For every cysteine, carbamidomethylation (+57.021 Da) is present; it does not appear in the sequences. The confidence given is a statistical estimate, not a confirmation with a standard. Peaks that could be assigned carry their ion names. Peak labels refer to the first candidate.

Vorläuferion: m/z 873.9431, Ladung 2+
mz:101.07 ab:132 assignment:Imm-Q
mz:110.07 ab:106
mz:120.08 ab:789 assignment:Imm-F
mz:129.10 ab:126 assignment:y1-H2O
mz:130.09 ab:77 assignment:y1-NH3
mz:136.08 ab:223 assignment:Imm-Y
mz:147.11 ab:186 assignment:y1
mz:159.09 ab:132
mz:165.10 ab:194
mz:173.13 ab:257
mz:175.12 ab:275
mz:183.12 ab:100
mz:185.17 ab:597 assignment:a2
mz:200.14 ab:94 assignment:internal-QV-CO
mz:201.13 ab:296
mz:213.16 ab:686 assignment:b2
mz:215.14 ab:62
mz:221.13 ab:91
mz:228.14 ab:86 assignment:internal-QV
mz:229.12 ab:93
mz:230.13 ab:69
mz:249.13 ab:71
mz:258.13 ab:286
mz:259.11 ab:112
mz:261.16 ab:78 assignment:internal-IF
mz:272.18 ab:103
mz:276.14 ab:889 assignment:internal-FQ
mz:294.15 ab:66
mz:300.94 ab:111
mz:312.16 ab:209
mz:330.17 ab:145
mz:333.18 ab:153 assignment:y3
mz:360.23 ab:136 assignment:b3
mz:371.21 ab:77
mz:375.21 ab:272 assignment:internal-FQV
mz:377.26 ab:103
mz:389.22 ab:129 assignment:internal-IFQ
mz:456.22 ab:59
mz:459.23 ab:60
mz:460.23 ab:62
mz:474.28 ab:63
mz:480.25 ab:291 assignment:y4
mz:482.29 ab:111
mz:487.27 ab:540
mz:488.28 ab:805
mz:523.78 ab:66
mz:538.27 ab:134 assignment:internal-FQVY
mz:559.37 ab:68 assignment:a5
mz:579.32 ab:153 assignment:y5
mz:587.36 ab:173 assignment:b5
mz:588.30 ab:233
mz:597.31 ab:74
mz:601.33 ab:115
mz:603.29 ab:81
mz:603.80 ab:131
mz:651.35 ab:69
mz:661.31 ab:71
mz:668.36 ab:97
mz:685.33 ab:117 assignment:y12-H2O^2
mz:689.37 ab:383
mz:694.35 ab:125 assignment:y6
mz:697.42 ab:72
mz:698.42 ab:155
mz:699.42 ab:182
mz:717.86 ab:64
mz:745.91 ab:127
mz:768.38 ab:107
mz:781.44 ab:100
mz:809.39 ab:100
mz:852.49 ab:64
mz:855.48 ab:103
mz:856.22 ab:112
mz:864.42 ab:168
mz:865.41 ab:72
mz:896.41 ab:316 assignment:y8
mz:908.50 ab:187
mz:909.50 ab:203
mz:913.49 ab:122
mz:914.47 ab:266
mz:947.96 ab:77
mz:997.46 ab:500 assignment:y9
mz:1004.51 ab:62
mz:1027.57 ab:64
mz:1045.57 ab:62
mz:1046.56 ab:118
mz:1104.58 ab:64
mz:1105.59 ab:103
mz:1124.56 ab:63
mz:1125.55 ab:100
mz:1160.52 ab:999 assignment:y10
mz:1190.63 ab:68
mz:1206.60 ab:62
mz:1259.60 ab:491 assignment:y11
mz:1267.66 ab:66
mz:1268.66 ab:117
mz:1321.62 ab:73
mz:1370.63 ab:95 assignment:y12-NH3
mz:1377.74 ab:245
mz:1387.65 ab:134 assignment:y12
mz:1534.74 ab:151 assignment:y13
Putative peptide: VIFQVYTSDDVFGEK
Confidence: almost certain, 99%
Modifications: none; Share of listed intensity explained: 47%; Observed mass: 1745.872 Da; Order not shown by the fragments: V1-I2, S8-D9, G13-E14

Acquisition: Proteins were subjected to digestion with trypsin. Fragmentation by HCD; spectra measured on Q Exactive HF-X.